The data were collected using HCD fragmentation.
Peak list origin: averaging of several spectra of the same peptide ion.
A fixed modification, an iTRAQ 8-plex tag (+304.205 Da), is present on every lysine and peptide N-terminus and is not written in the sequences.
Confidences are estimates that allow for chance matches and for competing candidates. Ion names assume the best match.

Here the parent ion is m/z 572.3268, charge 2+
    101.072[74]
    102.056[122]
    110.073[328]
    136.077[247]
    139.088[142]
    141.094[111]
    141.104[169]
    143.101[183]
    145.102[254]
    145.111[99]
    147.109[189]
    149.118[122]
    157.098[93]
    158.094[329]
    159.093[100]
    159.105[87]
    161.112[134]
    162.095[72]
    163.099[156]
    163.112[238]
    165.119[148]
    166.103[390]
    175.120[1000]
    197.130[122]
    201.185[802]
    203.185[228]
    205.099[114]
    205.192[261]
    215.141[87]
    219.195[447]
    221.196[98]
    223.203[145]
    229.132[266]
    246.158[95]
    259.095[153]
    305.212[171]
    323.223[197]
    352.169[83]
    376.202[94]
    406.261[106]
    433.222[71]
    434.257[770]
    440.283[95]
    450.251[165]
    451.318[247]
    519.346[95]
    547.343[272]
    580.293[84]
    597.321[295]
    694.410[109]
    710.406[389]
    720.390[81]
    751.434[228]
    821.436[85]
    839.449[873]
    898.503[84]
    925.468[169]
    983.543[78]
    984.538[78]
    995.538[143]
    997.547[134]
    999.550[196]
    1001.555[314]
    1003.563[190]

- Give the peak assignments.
  immonium E 102.06 | y1-NH3 158.09 | y1 175.12 | y2-NH3 229.13 | y2 246.16 | tag ion 305.21 | internal FGF 352.17 | y3-NH3 376.20 | a1 406.26 | y4-NH3 433.22 | b1 434.26 | y4 450.25 | a2 519.35 | b2 547.34 | y5-NH3 580.29 | y5 597.32 | b3 694.41 | y6 710.41 | b4 751.43 | b5 898.50

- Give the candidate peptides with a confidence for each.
  EIFGFAR
Confidence in the match: 99%
Competing matches: none

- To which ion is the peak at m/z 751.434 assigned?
  The ion b4 accounts for m/z 751.434: the first 4 residues (EIFG), charge 1+.